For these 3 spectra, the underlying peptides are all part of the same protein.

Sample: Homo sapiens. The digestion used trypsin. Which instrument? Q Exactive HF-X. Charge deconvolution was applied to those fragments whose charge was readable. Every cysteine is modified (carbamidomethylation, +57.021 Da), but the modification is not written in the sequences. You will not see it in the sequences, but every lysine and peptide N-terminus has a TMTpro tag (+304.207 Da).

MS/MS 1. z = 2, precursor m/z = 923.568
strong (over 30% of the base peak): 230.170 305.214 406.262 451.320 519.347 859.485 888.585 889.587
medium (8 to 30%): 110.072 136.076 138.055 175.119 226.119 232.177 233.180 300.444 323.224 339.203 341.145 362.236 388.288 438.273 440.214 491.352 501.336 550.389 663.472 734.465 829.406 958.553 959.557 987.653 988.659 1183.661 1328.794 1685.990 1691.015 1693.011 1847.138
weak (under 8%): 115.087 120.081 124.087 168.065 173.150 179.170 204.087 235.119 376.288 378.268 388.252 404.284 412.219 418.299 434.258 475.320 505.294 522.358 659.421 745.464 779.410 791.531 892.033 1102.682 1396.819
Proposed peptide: TLPQDVPQLVK, probability 99%
Ions assigned: 226.12 is int PQ, 305.21 is cleaved tag, 339.20 is int LPQ, 341.15 is int PQD, 378.27 is a1, 406.26 is b1, 438.27 is int VPQL, 440.21 is int PQDV, 451.32 is y1, 491.35 is a2, 501.34 is b2-H2O, 519.35 is b2, 550.39 is y2, 663.47 is y3, 791.53 is y4, 859.49 is b5, 888.59 is y5, 958.55 is b6, 959.56 is b6 isotope, 987.65 is y6, 1102.68 is y7, 1183.66 is b8

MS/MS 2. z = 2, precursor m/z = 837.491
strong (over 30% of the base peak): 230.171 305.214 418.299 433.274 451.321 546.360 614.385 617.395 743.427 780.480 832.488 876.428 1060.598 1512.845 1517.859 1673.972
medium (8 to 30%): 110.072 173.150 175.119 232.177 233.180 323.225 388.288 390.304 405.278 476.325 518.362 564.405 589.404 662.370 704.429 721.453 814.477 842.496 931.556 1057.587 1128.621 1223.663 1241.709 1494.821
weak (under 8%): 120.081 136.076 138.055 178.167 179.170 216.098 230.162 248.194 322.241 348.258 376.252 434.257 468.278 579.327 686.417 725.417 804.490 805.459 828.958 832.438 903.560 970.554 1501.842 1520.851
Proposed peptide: QLASQVEYK, probability 99%
Ions assigned: 136.08 is immonium Y, 216.10 is int SQ, 305.21 is cleaved tag, 405.28 is a1, 433.27 is b1, 451.32 is y1, 518.36 is a2, 546.36 is b2, 589.40 is a3, 614.39 is y2, 617.40 is b3, 686.42 is b4-H2O, 704.43 is b4, 725.42 is y3-H2O, 743.43 is y3, 804.49 is a5, 814.48 is b5-H2O, 832.49 is b5, 842.50 is y4, 903.56 is a6, 931.56 is b6, 970.55 is y5, 1057.59 is y6, 1060.60 is b7, 1128.62 is y7, 1223.66 is b8, 1241.71 is y8, 1673.97 is parent

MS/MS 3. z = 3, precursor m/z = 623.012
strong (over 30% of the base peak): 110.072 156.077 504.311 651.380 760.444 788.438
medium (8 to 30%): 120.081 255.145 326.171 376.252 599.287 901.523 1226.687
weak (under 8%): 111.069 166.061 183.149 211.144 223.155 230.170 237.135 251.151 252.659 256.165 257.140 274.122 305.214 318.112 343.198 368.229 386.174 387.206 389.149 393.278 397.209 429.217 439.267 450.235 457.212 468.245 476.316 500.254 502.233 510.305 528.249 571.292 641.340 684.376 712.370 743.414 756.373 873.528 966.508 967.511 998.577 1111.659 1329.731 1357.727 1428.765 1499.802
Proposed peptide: AQFHLPLDMAALVH, probability 99%
Ions assigned: 110.07 is immonium H, 120.08 is immonium F, 156.08 is y1, 183.15 is int LP-CO, 211.14 is int LP, 223.16 is int HL-CO, 237.14 is y2-H2O, 251.15 is int HL, 255.15 is y2, 256.17 is int AAL, 274.12 is int MAA, 305.21 is cleaved tag, 318.11 is int DMA, 326.17 is int PLD, 368.23 is y3, 376.25 is b1, 387.21 is int MAAL, 389.15 is int DMAA, 439.27 is y4, 457.21 is int PLDM, 476.32 is a2, 504.31 is b2, 510.31 is y5, 528.25 is int PLDMA, 599.29 is int PLDMAA, 641.34 is y6, 651.38 is b3, 756.37 is y7, 760.44 is a4, 788.44 is b4, 873.53 is a5, 901.52 is b5, 966.51 is y9, 998.58 is b6, 1111.66 is b7, 1226.69 is b8, 1329.73 is a9, 1357.73 is b9, 1428.77 is b10, 1499.80 is b11

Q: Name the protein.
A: Nebulin-related-anchoring protein (NRAP, Q86VF7).